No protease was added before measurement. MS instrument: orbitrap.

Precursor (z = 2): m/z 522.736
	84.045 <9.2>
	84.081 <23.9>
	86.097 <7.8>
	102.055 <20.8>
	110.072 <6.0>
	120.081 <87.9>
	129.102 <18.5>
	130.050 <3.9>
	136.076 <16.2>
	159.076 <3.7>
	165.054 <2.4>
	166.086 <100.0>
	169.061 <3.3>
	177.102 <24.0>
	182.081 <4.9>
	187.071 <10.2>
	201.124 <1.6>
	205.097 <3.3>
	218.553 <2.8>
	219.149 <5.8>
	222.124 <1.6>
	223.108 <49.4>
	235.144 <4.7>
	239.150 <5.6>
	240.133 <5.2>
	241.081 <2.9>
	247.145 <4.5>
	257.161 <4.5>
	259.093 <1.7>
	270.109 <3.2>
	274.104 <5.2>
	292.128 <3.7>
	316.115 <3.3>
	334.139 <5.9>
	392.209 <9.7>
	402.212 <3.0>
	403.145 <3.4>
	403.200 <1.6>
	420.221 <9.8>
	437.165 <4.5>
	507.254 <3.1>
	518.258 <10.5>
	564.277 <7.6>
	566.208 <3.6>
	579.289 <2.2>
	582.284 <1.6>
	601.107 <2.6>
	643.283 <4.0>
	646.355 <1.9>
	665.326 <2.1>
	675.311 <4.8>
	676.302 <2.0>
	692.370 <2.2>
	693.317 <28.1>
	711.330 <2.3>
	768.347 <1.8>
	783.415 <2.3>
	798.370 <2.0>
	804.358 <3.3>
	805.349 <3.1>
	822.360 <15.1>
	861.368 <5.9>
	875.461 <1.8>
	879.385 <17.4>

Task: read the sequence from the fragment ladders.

The neutral mass calculated from the precursor m/z 522.736 and charge 2+ is 1043.457 Da.

b series | from N-terminus | start H+ (1.007):
b2 257.161: +256.154 = a gap that could be K + Q
b3 420.221: +163.060 = Y
b4 507.254: +87.033 = S
b5 564.277: +57.023 = G
b6 693.317: +129.040 = E
b7 822.360: +129.043 = E
b8 879.385: +57.025 = G
Delta (MH+ - H2O - last b): 147.07 = F

That gives [256.154 Da]YSGEEGF; these steps do not settle the rest.

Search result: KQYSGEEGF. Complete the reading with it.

- KQ: calculated 256.154, observed 256.154
Whole peptide: calculated 1043.456 Da, measured 1043.457.

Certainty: 99%
Peak labels: 166.086 [y1], 120.081 [immonium F], 223.108 [y2], 693.317 [b6], 84.081 [immonium K-NH3], 102.055 [immonium E], 879.385 [b8], 136.076 [immonium Y], 822.360 [b7], 187.071 [internal-GE], 420.221 [b3], 84.045 [immonium E-H2O], 564.277 [b5], 334.139 [y3-H2O], 861.368 [b8-H2O], 239.150 [b2-H2O], 240.133 [b2-NH3], 274.104 [internal-SGE], 675.311 [b6-H2O], 257.161 [b2], 437.165 [internal-YSGE], 292.128 [internal-QY], 159.076 [internal-GE-CO], 403.145 [internal-SGEE], 804.358 [b7-H2O], 316.115 [internal-GEE], 169.061 [internal-GE-H2O], 205.097 [y2-H2O], 507.254 [b4], 402.212 [b3-H2O], 241.081 [internal-EE-H2O], 665.326 [a6], 676.302 [b6-NH3], 259.093 [internal-EE], 403.200 [b3-NH3]